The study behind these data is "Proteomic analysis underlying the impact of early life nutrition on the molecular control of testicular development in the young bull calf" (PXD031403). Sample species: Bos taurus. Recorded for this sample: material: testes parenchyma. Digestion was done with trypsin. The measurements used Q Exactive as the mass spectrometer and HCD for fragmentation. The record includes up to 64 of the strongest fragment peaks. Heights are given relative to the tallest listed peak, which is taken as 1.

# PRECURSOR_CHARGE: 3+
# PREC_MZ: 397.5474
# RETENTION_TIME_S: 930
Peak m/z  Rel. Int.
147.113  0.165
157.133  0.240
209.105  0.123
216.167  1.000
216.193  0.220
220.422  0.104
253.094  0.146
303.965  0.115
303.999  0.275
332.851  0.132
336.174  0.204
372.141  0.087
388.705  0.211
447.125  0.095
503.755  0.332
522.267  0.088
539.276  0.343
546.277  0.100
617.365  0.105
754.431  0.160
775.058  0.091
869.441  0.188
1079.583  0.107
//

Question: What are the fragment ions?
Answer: {"147.113": "y1 +K", "617.365": "y5", "754.431": "y6 +H", "869.441": "y7 +D", "503.755": "y8(2+) +H", "336.174": "y8(3+)", "539.276": "y9(2+) +A", "157.133": "a2"}

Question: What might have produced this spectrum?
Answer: LAHDHLQQTK
Est. probability: 0.99